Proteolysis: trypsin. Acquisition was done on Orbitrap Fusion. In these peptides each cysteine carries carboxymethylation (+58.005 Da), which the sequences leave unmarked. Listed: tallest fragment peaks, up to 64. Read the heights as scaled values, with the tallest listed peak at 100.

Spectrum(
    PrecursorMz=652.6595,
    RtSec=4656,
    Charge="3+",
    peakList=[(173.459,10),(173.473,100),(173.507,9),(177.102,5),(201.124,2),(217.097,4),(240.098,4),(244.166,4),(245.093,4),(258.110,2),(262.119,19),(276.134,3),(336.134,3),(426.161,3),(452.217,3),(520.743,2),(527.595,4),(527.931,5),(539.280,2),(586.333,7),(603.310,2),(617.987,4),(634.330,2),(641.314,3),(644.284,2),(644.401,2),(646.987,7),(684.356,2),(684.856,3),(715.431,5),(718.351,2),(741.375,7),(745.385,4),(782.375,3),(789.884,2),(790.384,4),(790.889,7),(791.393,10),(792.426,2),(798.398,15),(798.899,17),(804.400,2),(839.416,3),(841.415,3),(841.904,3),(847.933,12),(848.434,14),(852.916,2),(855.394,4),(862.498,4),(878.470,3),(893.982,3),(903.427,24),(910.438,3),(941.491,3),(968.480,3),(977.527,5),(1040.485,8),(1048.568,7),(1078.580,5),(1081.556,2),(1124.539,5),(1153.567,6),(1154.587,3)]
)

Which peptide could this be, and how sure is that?
FNVNNTILHPEIVECR
Conf.: firm, 99%

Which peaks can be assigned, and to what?
y2 336.134
y7 903.427
y7^2+ 452.217
y8 1040.485
y8^2+ 520.743
y9 1153.567
y11^2+ 684.356
y12^2+ 741.375
y13^2+ 798.398
y14^2+ 847.933
b2 262.119
y13-17^2+ 789.884
y14-17^2+ 839.416
b2-17 245.093
precursor-17^3+ 646.987
y11^2+ M+1 684.856
y13^2+ M+1 798.899
y14^2+ M+1 848.434

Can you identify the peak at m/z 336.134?
m/z 336.134 represents y2, namely the last 2 residues (CR), charge 1+.